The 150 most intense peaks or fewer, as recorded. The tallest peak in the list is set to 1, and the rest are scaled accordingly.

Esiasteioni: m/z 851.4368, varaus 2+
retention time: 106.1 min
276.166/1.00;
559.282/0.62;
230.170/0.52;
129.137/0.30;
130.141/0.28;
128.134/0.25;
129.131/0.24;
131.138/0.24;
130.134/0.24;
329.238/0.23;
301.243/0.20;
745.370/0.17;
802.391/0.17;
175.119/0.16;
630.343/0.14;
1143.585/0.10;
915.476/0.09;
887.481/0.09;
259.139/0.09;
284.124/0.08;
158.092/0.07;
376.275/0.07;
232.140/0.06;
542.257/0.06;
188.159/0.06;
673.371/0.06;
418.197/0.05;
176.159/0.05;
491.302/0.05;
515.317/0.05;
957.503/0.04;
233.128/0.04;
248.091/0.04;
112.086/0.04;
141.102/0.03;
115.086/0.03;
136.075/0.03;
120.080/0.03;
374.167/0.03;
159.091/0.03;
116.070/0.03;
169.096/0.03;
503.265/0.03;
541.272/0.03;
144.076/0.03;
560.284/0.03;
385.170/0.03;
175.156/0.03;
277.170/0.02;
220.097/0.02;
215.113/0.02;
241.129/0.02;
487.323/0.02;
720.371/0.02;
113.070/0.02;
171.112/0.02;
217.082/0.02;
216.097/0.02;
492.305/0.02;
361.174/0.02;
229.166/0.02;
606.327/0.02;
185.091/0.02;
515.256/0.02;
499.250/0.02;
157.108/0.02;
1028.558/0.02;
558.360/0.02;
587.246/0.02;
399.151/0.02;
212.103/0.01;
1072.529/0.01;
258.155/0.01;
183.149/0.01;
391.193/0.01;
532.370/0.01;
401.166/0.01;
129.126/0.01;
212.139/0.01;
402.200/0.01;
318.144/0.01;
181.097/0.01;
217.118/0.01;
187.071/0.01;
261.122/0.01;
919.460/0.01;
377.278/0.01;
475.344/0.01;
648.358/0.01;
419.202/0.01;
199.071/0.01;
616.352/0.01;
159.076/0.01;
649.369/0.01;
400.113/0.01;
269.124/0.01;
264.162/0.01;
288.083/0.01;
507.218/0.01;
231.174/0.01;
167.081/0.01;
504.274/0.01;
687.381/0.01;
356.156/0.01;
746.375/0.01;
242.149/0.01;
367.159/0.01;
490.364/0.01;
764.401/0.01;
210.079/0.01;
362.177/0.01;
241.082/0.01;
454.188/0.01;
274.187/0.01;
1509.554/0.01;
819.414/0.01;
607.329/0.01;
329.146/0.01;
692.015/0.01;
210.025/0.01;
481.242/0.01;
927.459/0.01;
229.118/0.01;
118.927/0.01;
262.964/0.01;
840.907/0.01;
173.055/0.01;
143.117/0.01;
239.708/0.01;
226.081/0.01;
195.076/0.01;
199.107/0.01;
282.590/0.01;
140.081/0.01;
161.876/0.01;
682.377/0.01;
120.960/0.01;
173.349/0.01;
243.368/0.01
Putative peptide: [TMT6plex]-VWDDGIIDPADTR (prob. 0.99)
Chemical formula: C72[13C]4H117N18[15N]O25; Mass error: +1.1 ppm; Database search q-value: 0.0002; Protein match: Methylcrotonoyl-CoA carboxylase beta chain, mitochondrial (MCCC2, Q9HCC0); Organism: Homo sapiens; Precursor neutral mass: 1700.859 Da
Peak annotations: 112.086 [immonium R-NH3]; 128.134 [tag reporter]; 129.126 [tag reporter]; 129.131 [tag reporter]; 129.137 [tag reporter]; 130.134 [tag reporter]; 130.141 [tag reporter]; 131.138 [tag reporter]; 141.102 [PA-CO internal]; 143.117 [GI-CO internal]; 157.108 [y(1)-H2O]; 158.092 [y(1)-NH3]; 159.076 [AD-CO internal]; 159.091 [immonium W]; 169.096 [PA internal]; 171.112 [GI internal]; 173.055 [DG internal]; 175.119 [y(1)]; 187.071 [AD internal]; 199.071 [DT-H2O internal]; 217.082 [DT internal]; 229.118 [ID internal]; 230.170 [intact tag]; 231.174 [intact tag isotope]; 258.155 [y(2)-H2O]; 259.139 [y(2)-NH3]; 276.166 [y(2)]; 277.170 [y(2) isotope]; 284.124 [DPA internal]; 288.083 [DDG internal]; 301.243 [a(1)]; 329.146 [y(6)-NH3++]; 329.238 [b(1)]; 374.167 [y(3)-NH3]; 385.170 [PADT internal]; 391.193 [y(3)]; 399.151 [DPAD internal]; 401.166 [DDGI internal]; 487.323 [a(2)]; 515.317 [b(2)]; 541.272 [y(5)-H2O]; 542.257 [y(5)-NH3]; 559.282 [y(5)]; 560.284 [y(5) isotope]; 630.343 [b(3)]; 745.370 [b(4)]; 746.375 [b(4) isotope]; 802.391 [b(5)]; 887.481 [a(6)]; 915.476 [b(6)]; 957.503 [y(9)]; 1028.558 [b(7)]; 1072.529 [y(10)]; 1143.585 [b(8)]

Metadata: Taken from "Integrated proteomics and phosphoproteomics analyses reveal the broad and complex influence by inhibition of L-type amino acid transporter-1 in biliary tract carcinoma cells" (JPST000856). Organism of origin: Homo sapiens. Digested with trypsin. Instrument | Q Exactive.